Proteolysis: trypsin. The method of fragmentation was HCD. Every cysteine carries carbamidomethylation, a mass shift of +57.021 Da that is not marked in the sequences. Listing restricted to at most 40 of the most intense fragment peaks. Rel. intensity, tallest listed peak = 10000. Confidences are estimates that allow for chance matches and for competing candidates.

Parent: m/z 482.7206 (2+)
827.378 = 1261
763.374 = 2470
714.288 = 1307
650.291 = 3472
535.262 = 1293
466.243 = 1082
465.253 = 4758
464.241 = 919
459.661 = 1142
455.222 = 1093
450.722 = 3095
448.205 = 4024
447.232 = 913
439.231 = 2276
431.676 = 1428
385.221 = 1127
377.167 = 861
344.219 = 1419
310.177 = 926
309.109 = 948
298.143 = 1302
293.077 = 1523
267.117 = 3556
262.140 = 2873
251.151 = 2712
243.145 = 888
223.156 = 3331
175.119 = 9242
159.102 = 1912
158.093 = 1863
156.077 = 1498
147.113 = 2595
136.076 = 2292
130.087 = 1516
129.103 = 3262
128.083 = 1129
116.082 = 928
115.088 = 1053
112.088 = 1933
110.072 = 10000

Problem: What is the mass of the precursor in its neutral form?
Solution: 963.427 Da; that is (m/z − 1.00728) times 2.

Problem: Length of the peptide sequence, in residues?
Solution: Residue count: 7.

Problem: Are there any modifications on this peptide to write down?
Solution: Yes. Reportable: oxidation on M4.

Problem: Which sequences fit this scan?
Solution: HLDM(+15.99)YNR (prob. 95%)

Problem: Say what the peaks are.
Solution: 110.072 imm. H | 112.088 imm. R-NH3 | 136.076 imm. Y | 158.093 y1-NH3 | 175.119 y1 | 223.156 a2 | 251.151 b2 | 450.722 precursor-CH4SO^2 | 535.262 y4-CH4SO | 650.291 y5-CH4SO | 714.288 y5 | 763.374 y6-CH4SO | 827.378 y6